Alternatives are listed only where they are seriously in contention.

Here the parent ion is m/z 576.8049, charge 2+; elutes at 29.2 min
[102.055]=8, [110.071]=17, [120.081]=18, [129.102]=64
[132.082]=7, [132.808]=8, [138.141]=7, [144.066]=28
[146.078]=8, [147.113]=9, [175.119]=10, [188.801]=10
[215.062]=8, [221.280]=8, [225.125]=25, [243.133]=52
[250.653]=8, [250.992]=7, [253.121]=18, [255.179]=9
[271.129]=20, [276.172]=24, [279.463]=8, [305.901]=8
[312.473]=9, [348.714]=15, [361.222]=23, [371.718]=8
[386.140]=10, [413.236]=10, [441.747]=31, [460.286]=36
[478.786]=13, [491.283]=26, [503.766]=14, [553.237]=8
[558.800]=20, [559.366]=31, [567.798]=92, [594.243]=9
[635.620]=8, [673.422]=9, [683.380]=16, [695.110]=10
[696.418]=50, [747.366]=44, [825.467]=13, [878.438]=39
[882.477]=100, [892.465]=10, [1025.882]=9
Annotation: 175.119 [y1]; 361.222 [y3]; 460.286 [y4]; 559.366 [y5]; 696.418 [y6]; 348.714 [y6++]; 825.467 [y7]; 413.236 [y7++]; 882.477 [y8]; 441.747 [y8++]; 491.283 [y9++]; 271.129 [b2]; 594.243 [b5]; 253.121 [b2-H2O]; 144.066 [a1]; 243.133 [a2]; 567.798 [parent-H2O++]; 102.055 [imm(E)]; 110.071 [imm(H)]
Match: [+42.0106]-EVGEHVVSVR
P(correct): 99%
Lower-ranked matches: -
PTMs: acetylation on the N-terminus
Elemental formula: C49H81N15O17
Calculated mass: 1151.5935 Da
Cleavages seen: 8 of 9
Organism: Homo sapiens
Observed mass: 1151.595 Da
Residues whose order the peaks leave open: S8-V9

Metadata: The sample material stems from Homo sapiens. Proteins were proteolysed with trypsin. The peptide ions were fragmented by HCD.